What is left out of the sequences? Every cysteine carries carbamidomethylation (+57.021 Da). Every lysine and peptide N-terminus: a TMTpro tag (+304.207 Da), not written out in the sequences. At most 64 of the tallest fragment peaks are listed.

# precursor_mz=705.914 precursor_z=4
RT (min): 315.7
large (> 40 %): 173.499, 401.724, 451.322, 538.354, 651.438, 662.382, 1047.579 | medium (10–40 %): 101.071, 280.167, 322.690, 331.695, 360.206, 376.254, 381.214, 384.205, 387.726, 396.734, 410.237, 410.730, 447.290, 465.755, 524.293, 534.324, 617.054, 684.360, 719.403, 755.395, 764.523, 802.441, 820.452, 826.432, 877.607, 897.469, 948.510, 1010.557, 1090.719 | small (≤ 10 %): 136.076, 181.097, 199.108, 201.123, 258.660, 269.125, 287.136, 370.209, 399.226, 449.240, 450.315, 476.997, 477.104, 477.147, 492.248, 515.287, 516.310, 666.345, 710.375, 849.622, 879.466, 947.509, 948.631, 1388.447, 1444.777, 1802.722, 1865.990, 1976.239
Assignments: [(451.32, "y1+ +K"), (538.35, "y2+ +S"), (651.44, "y3+ +L"), (764.52, "y4+ +L"), (877.61, "y5+ +L"), (1090.72, "y8+ +AAA"), (376.25, "b1+ +A"), (447.29, "b2+ +A"), (534.32, "b3+ +S"), (662.38, "b4+ +Q"), (719.40, "b5+ +G"), (820.45, "b6+ +T"), (948.51, "b7+ +Q"), (1047.58, "b8+ +V"), (516.31, "b3-H2O+"), (802.44, "b6-H2O+"), (181.10, "int. PT-H2O"), (199.11, "int. PT"), (201.12, "int. TV"), (269.13, "int. ASQ-H2O"), (287.14, "int. ASQ"), (399.23, "int. PTVT"), (101.07, "imm(Q)")]
Top hit: AASQGTQVPTVTEGVAAALLLSK (near certain, 99%)
Calculated mass: 2819.6254 Da | Matched intensity: 49% | Neutral mass: 2819.627 Da | Order not shown by the fragments: P9-V15

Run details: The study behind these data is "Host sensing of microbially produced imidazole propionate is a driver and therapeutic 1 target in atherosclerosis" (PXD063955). Sample origin: Mus musculus. The peptides result from digestion with trypsin. Which instrument and fragmentation? Orbitrap Fusion and HCD.